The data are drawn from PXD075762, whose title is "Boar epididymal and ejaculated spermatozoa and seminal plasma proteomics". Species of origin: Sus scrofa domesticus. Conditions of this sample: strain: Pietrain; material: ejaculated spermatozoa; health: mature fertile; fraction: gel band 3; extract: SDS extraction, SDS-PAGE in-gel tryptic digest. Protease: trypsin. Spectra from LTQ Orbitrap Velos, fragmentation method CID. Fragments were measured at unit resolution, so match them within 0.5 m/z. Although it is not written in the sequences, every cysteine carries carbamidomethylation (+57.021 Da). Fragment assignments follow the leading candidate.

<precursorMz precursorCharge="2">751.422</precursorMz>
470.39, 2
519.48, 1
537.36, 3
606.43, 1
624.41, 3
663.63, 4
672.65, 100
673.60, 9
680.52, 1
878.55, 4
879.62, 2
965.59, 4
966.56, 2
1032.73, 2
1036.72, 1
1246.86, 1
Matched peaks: y4 470.39 | y6 680.52 | y8 878.55 | y9 965.59 | y10 1036.72 | y12 1246.86 | y13²⁺ 672.65 | b6 537.36 | b7 624.41 | b11 1032.73 | b6-H2O 519.48 | b7-H2O 606.43 | y8 M+1 879.62 | y9 M+1 966.56
Best match: SAPPLASPTPIPTPR
Confidence: almost certain
Mods: none
Molecular formula: C68H112N18O20
Intensity explained: 90%
Precursor neutral mass: 1500.829 Da
Order taken from the database: S1-A2, P4-L5, P8-T9, P10-I11, P12-R15